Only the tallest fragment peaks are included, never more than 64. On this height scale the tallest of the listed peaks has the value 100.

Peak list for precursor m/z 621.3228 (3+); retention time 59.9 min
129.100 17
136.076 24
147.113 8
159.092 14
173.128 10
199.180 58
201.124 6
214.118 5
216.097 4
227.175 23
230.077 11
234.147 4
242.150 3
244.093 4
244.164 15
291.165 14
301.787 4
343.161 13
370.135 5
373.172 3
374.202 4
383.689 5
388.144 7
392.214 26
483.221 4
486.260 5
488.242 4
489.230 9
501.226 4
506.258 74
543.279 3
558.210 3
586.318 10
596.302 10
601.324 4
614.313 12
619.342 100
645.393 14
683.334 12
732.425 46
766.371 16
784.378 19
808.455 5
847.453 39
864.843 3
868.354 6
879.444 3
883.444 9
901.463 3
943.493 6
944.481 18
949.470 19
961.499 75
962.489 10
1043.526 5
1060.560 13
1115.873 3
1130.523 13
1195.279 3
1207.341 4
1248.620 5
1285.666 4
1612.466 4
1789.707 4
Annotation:
- 147.113: y1
- 173.128: int TV-CO
- 199.180: a2
- 201.124: int TV
- 214.118: int VN
- 216.097: int NT
- 227.175: b2
- 230.077: int ND
- 234.147: y2
- 244.093: int DGA
- 291.165: y3
- 343.161: int NDL
- 373.172: int LGSD
- 374.202: y4-H2O
- 392.214: y4
- 486.260: b5
- 488.242: y5-H2O
- 489.230: y5-NH3
- 506.258: y5
- 543.279: b6
- 586.318: a7
- 596.302: b7-H2O
- 601.324: y6-H2O
- 614.313: b7
- 619.342: y6
- 683.334: b8-H2O
- 732.425: y7
- 784.378: b9-H2O
- 847.453: y8
- 883.444: b10-H2O
- 901.463: b10
- 943.493: y9-H2O
- 944.481: y9-NH3
- 961.499: y9
- 1043.526: y10-NH3
- 1060.560: y10
- 1130.523: b12
- 1248.620: y12
Candidates:
#1 LLGSDGASTVNDLINTGSK (very high)
Theoretical neutral mass: 1860.9429 Da | Mass error: +2.0 ppm | Explained intensity: 77% | Bonds covered: 14 of 18

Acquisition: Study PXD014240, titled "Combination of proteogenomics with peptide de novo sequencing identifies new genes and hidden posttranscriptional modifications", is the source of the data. The sample material stems from Sordaria macrospora. Conditions of this sample: strain: R19027 (wild type); genotype: wild type; genome: PRJNA391581; material: mycelium; time: 7 days; medium: BMM liquid medium; method: trypsin digestion, pH 8. Proteins were proteolysed with trypsin.